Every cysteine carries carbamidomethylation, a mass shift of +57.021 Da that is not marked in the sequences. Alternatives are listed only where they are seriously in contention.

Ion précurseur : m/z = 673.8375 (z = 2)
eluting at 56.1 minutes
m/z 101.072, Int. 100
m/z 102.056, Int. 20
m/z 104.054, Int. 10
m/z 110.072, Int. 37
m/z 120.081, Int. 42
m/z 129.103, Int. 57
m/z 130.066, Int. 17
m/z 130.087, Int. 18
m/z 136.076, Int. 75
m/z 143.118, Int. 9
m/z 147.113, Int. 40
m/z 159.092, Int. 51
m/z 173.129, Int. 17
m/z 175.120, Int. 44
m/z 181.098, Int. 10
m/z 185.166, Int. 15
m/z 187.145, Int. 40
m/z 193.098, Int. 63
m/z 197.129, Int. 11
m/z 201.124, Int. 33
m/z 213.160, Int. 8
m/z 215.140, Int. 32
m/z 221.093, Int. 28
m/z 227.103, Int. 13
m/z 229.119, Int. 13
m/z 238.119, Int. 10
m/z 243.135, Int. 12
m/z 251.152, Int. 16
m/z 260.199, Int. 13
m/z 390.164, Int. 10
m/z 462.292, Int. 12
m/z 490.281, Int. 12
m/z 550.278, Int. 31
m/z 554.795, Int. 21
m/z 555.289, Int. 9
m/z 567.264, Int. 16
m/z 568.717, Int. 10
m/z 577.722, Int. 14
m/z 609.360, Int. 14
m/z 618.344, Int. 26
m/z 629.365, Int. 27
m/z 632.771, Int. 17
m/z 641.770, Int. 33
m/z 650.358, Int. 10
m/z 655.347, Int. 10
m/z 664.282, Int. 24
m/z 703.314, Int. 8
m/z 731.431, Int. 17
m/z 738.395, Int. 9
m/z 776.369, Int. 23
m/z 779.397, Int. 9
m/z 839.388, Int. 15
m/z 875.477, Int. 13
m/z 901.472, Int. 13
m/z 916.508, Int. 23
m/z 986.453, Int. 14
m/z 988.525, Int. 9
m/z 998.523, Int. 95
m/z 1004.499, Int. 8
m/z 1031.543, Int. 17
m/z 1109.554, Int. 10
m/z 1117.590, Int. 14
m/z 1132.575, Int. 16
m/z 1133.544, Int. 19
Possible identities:
1) GYQPYEFTTLK [0.99]
Mods: none; Monoisotopic mass: 1345.6554 Da; Explained intensity: 43%; Backbone bonds with an ion: 8 of 10; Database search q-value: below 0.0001; Organism: Homo sapiens; Residues whose order the peaks leave open: G1-Y2
Fragment assignments:
101.07  imm. Q
102.06  imm. E
120.08  imm. F
129.10  y1-H2O
130.09  y1-NH3
136.08  imm. Y
147.11  y1
193.10  a2
221.09  b2
260.20  y2
462.29  y4
554.80  y9-H2O 2+
555.29  y9-NH3 2+
609.36  y5
738.40  y6
901.47  y7
998.52  y8
1109.55  y9-NH3

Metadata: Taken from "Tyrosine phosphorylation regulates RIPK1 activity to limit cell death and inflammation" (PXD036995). Origin (species): Homo sapiens. Sample conditions: strain: HEK293T; material: cells; genotype: overexpression of Flag-tagged human RIPK1; treatment: anti-Flag pull-down of Flag-RIPK1; extract: anti-Flag immunoprecipitate, in-gel tryptic digest. Protein cleavage by trypsin. Acquisition: HCD on Orbitrap Fusion.